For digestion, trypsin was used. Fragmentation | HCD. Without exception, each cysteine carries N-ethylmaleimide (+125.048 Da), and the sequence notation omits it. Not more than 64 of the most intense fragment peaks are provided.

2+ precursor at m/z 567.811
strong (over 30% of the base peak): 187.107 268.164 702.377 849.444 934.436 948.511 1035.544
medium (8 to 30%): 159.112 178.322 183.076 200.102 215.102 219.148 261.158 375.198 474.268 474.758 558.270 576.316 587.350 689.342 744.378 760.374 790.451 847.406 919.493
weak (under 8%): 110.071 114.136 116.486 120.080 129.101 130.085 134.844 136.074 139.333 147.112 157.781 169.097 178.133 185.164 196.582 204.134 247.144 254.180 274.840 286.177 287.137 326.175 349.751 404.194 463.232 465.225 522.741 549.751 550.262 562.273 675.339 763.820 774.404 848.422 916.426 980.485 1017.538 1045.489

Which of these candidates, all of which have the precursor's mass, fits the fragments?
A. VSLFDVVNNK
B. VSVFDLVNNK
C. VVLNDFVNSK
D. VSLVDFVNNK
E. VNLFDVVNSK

B fits best. The b and y ion matches total 8 for A, 12 for B, 2 for C, 8 for D and 3 for E.

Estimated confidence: 0.99
Marked peaks:
y1 147.112
y2 261.158
y3 375.198
y4 474.268
y5 587.350
y6 702.377
y7 849.444
y8 948.511
y8^2+ 474.758
y9 1035.544
b2 187.107
b3 286.177
y1-H2O 129.101
y1-NH3 130.085
y9-H2O 1017.538
b2-H2O 169.097
b3-H2O 268.164
a2 159.112
internal VF-CO 219.148
internal VF 247.144
imm F 120.080